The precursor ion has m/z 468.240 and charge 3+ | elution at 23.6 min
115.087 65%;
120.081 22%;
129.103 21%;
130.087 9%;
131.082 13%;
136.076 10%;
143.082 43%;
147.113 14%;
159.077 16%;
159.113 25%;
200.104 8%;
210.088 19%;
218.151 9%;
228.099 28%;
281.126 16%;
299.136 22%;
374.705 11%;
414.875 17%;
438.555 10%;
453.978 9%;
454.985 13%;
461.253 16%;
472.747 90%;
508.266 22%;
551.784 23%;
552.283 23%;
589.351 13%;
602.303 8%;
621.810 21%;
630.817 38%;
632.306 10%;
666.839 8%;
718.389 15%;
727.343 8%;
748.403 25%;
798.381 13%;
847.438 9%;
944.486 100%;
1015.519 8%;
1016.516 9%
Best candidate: AAGTSAPEEKGWAK
Confidence in the match: secure, 99%
Formula: C61H95N17O21
Monoisotopic mass: 1401.6888 Da
Taxon: Homo sapiens
Neutral mass: 1401.698 Da
Residues the ladder does not order: G11-W12
Peak labels:
115.087	a2+
129.103	y1-H2O+
130.087	y1-NH3+
131.082	int(GT-CO)
143.082	b2+
147.113	y1+
159.077	int(GT)
200.104	b3+
218.151	y2+
461.253	y4+
472.747	y8++
508.266	y9++
551.784	y10++
552.283	y10++ isotope
589.351	y5+
602.303	y11++
621.810	y12-H2O++
630.817	y12++
718.389	y6+
727.343	int(PEEKGW)
847.438	y7+
944.486	y8+
1015.519	y9+
1016.516	y9+ isotope

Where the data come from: The sample is from Homo sapiens. The fragments were produced by HCD.